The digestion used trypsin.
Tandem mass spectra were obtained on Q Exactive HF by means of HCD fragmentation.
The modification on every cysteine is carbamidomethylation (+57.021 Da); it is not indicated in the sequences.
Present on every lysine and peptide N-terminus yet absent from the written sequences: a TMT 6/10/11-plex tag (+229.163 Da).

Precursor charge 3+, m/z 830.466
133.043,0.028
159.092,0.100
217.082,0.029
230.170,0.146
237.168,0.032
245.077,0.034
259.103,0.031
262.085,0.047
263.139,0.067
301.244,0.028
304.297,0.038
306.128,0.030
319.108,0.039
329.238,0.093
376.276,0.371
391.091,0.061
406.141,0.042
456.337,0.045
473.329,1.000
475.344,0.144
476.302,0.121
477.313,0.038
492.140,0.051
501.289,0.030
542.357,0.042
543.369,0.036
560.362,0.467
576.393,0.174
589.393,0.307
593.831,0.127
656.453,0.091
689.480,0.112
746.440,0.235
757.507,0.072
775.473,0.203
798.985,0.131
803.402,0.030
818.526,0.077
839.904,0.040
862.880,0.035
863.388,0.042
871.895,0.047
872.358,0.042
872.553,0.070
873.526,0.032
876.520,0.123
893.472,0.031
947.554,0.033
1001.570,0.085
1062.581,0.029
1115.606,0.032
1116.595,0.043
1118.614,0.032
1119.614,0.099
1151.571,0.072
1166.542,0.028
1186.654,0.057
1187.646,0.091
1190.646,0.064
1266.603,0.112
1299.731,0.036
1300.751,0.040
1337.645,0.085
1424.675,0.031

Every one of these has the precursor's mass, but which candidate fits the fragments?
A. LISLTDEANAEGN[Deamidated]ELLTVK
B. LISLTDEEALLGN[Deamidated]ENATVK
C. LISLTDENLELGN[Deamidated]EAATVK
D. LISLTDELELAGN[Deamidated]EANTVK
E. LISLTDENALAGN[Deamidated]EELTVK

Answer: E, LISLTDENALAGN[Deamidated]EELTVK. b and y ion matches: 10 for A, 9 for B, 9 for C, 9 for D and 17 for E.

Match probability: 98%
Fragment ions: 376.276 y1; 475.344 y2; 576.393 y3; 689.480 y4; 818.526 y5; 947.554 y6; 1062.581 y7; 1119.614 y8; 1190.646 y9; 456.337 b2; 543.369 b3; 656.453 b4; 757.507 b5; 1001.570 b7; 1115.606 b8; 1186.654 b9; 1299.731 b10; 230.170 cleaved tag